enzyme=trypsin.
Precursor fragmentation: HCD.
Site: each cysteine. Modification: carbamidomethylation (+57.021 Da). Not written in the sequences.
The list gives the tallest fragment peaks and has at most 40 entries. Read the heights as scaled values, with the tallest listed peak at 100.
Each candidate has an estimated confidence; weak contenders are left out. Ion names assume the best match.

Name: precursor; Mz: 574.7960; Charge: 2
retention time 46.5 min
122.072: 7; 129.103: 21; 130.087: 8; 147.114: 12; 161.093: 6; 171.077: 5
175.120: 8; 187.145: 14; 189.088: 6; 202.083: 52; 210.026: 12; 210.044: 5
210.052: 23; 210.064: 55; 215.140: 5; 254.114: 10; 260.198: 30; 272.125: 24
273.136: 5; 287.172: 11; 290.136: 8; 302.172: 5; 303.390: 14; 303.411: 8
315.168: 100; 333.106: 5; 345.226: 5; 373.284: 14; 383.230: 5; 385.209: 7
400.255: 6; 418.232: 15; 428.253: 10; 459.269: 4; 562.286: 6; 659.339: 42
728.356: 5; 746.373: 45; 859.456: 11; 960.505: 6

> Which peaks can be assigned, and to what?
746.373 y8, 659.339 y7, 272.125 b3-H2O, 129.103 y1-H2O, 418.232 y4, 147.114 y1, 859.456 y9, 290.136 b3, 130.087 y1-NH3, 385.209 b4-H2O, 161.093 a2, 189.088 b2, 562.286 y6, 960.505 y10, 171.077 b2-H2O, 728.356 y8-H2O, 273.136 y6-NH3^2, 302.172 internal TIS

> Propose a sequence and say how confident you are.
STTISPGSPSSK
Chance of being right: 99%
Other possibilities: none close

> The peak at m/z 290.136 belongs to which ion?
m/z 290.136 is assigned as b3, that is, the first 3 residues (STT), charge 1+.